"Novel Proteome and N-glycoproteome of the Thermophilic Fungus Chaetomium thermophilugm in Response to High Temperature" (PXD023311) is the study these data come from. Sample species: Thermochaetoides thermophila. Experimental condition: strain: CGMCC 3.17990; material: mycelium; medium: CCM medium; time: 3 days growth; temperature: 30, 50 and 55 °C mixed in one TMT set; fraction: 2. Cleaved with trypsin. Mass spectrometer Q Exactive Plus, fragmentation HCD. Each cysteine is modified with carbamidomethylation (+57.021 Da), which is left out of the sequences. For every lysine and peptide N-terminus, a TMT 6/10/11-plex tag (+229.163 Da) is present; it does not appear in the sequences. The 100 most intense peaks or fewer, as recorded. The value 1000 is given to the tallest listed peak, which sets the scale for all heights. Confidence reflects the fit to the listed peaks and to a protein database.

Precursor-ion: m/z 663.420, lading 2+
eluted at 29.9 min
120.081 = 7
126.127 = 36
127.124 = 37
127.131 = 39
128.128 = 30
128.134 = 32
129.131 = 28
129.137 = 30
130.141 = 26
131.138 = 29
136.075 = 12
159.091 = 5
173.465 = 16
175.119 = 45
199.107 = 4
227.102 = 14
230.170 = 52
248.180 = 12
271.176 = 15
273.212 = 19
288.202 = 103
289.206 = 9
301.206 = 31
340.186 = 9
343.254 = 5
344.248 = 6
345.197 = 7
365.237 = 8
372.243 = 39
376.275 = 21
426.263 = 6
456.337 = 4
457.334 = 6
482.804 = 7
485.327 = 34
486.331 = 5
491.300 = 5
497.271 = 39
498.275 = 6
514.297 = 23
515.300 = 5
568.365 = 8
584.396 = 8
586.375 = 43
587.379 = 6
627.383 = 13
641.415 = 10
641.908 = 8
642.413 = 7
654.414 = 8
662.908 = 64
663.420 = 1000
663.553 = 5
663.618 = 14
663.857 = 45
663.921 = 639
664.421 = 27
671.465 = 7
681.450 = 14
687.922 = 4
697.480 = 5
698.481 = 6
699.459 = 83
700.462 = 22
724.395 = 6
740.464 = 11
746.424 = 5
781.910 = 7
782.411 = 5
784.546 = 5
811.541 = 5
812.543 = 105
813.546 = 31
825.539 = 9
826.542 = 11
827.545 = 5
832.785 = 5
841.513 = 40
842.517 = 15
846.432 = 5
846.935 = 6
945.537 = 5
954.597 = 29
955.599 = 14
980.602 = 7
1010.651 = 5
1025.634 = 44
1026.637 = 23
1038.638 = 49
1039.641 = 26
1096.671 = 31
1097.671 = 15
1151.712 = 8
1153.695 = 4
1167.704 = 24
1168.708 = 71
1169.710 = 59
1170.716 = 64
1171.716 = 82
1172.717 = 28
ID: AAITLLPELR
Estimated probability: 0.99
Modifications: only the fixed ones
Calculated monoisotopic mass: 1324.8281 Da
Bond coverage: 8 of 9
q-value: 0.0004
Organism: Chaetomium thermophilum
Order not fixed by the main ion series: P7-E8
Fragment assignments: reporter ion 126.127, reporter ion 127.124, reporter ion 127.131, reporter ion 128.128, reporter ion 128.134, reporter ion 129.131, reporter ion 129.137, reporter ion 130.141, reporter ion 131.138, y1 175.119, internal PE-CO 199.107, internal PE 227.102, tag ion 230.170, y2-NH3 271.176, a1 273.212, y2 288.202, y2 iso1 289.206, b1 301.206, internal LPE 340.186, a2 344.248, b2 372.243, a3 457.334, b3 485.327, b3 iso1 486.331, y4-NH3 497.271, y4-NH3 iso1 498.275, y4 514.297, y4 iso1 515.300, b4-H2O 568.365, b4 586.375, b4 iso1 587.379, y5 627.383, precursor-H2O 2+ 654.414, precursor 2+ 663.420, a5 671.465, b5-H2O 681.450, b5 699.459, b5 iso1 700.462, y6 740.464, a6 784.546, b6 812.543, b6 iso1 813.546, y7 841.513, y7 iso1 842.517, y8 954.597, y8 iso1 955.599, y9 1025.634, y9 iso1 1026.637, b8 1038.638, b8 iso1 1039.641, b9 1151.712